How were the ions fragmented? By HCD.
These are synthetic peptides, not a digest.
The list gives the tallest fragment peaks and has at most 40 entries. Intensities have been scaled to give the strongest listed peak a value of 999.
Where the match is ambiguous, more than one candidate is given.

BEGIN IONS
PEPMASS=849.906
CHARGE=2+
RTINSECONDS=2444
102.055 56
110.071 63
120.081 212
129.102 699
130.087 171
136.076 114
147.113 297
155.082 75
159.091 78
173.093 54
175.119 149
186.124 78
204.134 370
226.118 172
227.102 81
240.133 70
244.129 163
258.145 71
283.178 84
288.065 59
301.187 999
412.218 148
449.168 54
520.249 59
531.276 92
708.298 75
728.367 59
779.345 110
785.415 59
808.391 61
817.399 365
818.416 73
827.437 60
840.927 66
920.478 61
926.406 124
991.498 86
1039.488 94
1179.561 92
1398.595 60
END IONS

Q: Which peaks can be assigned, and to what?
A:
ion	m/z
y_1 +K	147.113
y_2 +G	204.134
y_3 +P	301.187
y_5 +TE	531.276
y_8 +FLE	920.478
y_9 +A	991.498
y_11 +GM	1179.561
b_2 +KD	244.129
b_6	708.298
b_7 +A	779.345
b_8 +F	926.406
b_9 +L	1039.488
y_1-H2O	129.102
y_1-NH3	130.087
y_2-H2O	186.124
y_3-H2O	283.178
y_4-H2O	412.218
b_2-H2O	226.118
b_2-NH3	227.102
internal-PG	155.082
internal-DFEG	449.168
Imm-E	102.055
Imm-F	120.081

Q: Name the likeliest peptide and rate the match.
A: KDFEGMAFLETEPGK (confident, 99%)

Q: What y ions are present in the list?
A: y1, y2, y3, y5, y8, y9 and y11.

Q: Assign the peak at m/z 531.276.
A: m/z 531.276: y_5, the last 5 residues (TEPGK), charge 1+.

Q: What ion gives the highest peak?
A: Ion: y_3. m/z: 301.187. Corresponds to the last 3 residues (PGK), charge 1+.

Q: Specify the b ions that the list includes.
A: b2, b6, b7, b8 and b9.